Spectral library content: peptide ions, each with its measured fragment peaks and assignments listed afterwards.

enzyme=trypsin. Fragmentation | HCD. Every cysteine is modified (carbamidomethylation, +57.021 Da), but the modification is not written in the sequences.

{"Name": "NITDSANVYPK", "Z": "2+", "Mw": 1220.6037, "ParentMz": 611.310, "ms2": [[129.1026,15,"y1-H2O"],[130.0659,6],[130.0866,6,"y1-NH3"],[136.0760,13,"imm Y"],[141.1027,7],[147.1130,12,"y1"],[155.1181,13],[183.1135,12],[186.0883,2,"int(AN)"],[187.1448,2],[189.0875,2,"int(TD-CO)"],[200.1398,100,"a2"],[201.1236,5],[209.1042,2],[211.1084,2,"b2-NH3"],[212.1034,2],[217.0827,3,"int(TD)"],[223.1087,2],[226.1559,4,"y2-H2O"],[228.1349,17,"b2"],[230.0775,6],[244.1658,21,"y2"],[258.1460,2],[261.1560,3],[265.1184,6],[276.1551,2],[284.1617,4],[329.1820,2,"b3"],[343.1612,5],[355.0703,3],[356.0716,5],[372.1895,3,"int(SANV)"],[388.1477,3,"int(DSAN)"],[407.2308,17,"y3"],[464.7498,4],[487.2166,3],[489.1973,4],[535.2572,2],[553.2302,2],[560.2780,7],[570.2601,4],[571.2463,3],[588.2611,8],[594.2794,2],[620.3381,4,"y5"],[646.3460,8],[650.2867,2],[659.3556,2],[691.3845,2,"y6"],[723.3365,2],[733.3267,2],[734.3119,3],[746.4064,2],[751.3337,5],[778.4137,9,"y7"],[809.4068,6],[831.4343,3],[880.4430,5],[893.4373,11,"y8"],[919.4744,2],[928.4974,2],[993.5130,2],[994.4866,37,"y9"],[1117.5602,4]]}
Assignment confidence: very high

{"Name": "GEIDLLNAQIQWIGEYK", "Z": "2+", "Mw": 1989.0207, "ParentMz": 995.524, "ms2": [[158.0926,88],[159.0766,19,"a2"],[183.1149,17],[186.0878,100],[187.0717,47,"b2"],[201.1238,15],[228.1324,13],[229.1191,50],[254.1517,21],[260.1967,25],[299.1724,69],[300.1537,58,"b3"],[301.1160,17],[310.1756,35,"y2"],[325.1909,13],[342.2033,20,"int(IDL)"],[372.1512,47],[397.1727,18,"b4-H2O"],[414.1979,26],[415.1831,59,"b4"],[468.2123,17],[482.2621,20],[483.2498,13],[485.2359,46],[496.2406,73,"y4"],[500.2683,20,"a5"],[528.2708,46,"b5"],[593.3701,50],[595.3640,13],[599.2885,22],[609.3272,39,"y5"],[633.2949,16],[641.3472,13,"b6"],[709.3991,17],[732.3772,14],[795.4067,45,"y6"],[855.4595,13],[906.4382,19,"y7-NH3"],[923.4594,25,"y7"],[970.4969,13],[1000.5356,14],[1036.5419,33,"y8"],[1129.5298,13],[1130.5310,28],[1131.5304,38],[1148.6047,13],[1164.6089,37,"y9"],[1165.6421,14],[1213.4939,14],[1235.6477,48,"y10"],[1277.6138,18],[1278.6029,47],[1349.6740,69,"y11"],[1350.6954,49],[1391.6526,44],[1392.6545,63],[1462.7600,35,"y12"],[1463.7891,17],[1504.7371,15],[1505.7438,28],[1576.7971,26],[1690.8340,19],[1691.7898,54],[1692.8303,26]]}
Assignment confidence: very high

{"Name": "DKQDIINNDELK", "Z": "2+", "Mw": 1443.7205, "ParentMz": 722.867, "ms2": [[159.0910,100],[161.9785,23],[174.2393,22],[187.0879,26],[226.1200,58,"b2-H2O"],[244.1295,50,"b2"],[260.1967,38,"y2"],[284.9263,21],[288.1384,30],[305.1349,46],[323.1471,64],[377.8996,24],[391.1595,25],[392.1710,31],[410.1785,44],[463.2114,33],[464.2070,37],[487.2159,53,"b4"],[517.6902,21],[600.2962,35,"b5"],[621.2770,33],[647.2917,30],[703.2966,22],[704.3149,55],[705.3129,65],[714.3643,27,"parent-NH3++"],[732.3513,49,"y6"],[827.3947,22],[845.4399,71,"y7"],[846.4548,24],[958.5177,44,"y8"],[968.4229,24],[1073.5515,73,"y9"],[1074.5388,26],[1168.5104,29,"b10-NH3"],[1184.5609,50,"y10-NH3"],[1201.5997,35,"y10"]]}
Assignment confidence: very high

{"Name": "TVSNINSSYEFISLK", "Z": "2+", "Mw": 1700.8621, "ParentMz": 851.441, "ms2": [[157.0610,6],[173.1288,100,"a2"],[174.0883,5,"int(SN-CO)"],[185.0562,5],[199.1815,5],[200.1392,6,"int(NI-CO)"],[201.1240,46,"b2"],[202.0821,42,"int(SN)"],[211.1069,5],[228.1346,10,"int(NI)"],[252.1109,5],[256.1302,3],[260.1975,7,"y2"],[270.1458,6,"b3-H2O"],[271.1043,3],[278.1539,4],[288.1565,10,"b3"],[310.1624,4],[315.1661,7,"int(SNI)"],[342.1853,4],[347.2314,20,"y3"],[357.1761,5],[368.7024,3],[384.1880,14,"b4-H2O"],[385.1830,4],[402.2003,11,"b4"],[460.3129,14,"y4"],[470.2648,4],[487.2906,4,"a5"],[491.2377,4],[498.2547,4,"b5-NH3"],[515.2865,8,"b5"],[607.3828,15,"y5"],[736.4261,10,"y6"],[796.3592,5],[824.3732,5],[834.3857,5],[899.4930,12,"y7"],[959.1560,4],[986.5190,16,"y8"],[1024.4843,4],[1073.5565,27,"y9"],[1103.5236,5],[1138.5886,5],[1169.5834,4,"y10-H2O"],[1170.5739,12,"y10-NH3"],[1187.5972,57,"y10"],[1197.5540,4],[1198.5780,6],[1205.4347,4],[1300.6694,13,"y11"],[1367.6528,4],[1414.7212,8,"y12"],[1484.7175,7,"y13-NH3"],[1501.7603,23,"y13"],[1502.7825,16]]}
Assignment confidence: very high

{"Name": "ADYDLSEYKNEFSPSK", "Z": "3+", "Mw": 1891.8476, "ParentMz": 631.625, "ms2": [[159.0765,68,"a2"],[173.1283,11,"int(LS-CO)"],[175.1187,15],[185.0917,17,"int(SP)"],[187.0716,64,"b2"],[201.1236,39,"int(LS)"],[215.1398,9],[217.0812,14,"int(SE)"],[229.1187,22,"int(DL)"],[233.0919,8],[234.1437,20,"y2"],[237.1235,100],[251.1034,49,"int(DY-CO)"],[258.1434,9],[265.1185,32],[276.1552,9],[279.0981,53,"int(DY)"],[292.1644,15,"int(YK)"],[304.1279,15],[312.1578,8],[313.1881,8,"y3-H2O"],[331.1983,92,"y3"],[348.1581,8],[394.1233,18,"int(DYD)"],[400.2219,8,"y4-H2O"],[417.2419,16],[418.2303,41,"y4"],[427.1872,8],[465.1589,9,"b4"],[478.2064,14],[550.2713,24,"y9++"],[565.2928,18,"y5"],[591.2955,14],[606.2896,8,"y10-NH3++"],[614.2985,17],[615.2805,16],[649.3077,10,"y11-H2O++"],[658.3132,42,"y11++"],[686.4012,9],[694.3350,19,"y6"],[714.8511,34,"y12++"],[754.3561,16],[755.3602,18],[763.8605,12,"y13-NH3++"],[769.3560,11],[772.3712,46,"y13++"],[808.3862,34,"y7"],[846.4010,8],[853.8963,32,"y14++"],[867.4323,8],[868.4444,19],[898.3976,9],[911.4144,22,"y15++"],[936.4786,30,"y8"],[937.4645,19],[979.4755,11],[996.4843,14],[997.4960,42],[1099.5509,32,"y9"],[1100.5350,19],[1228.5762,16,"y10"],[1315.6144,26,"y11"],[1316.6333,26],[1317.6010,8]]}
Assignment confidence: very high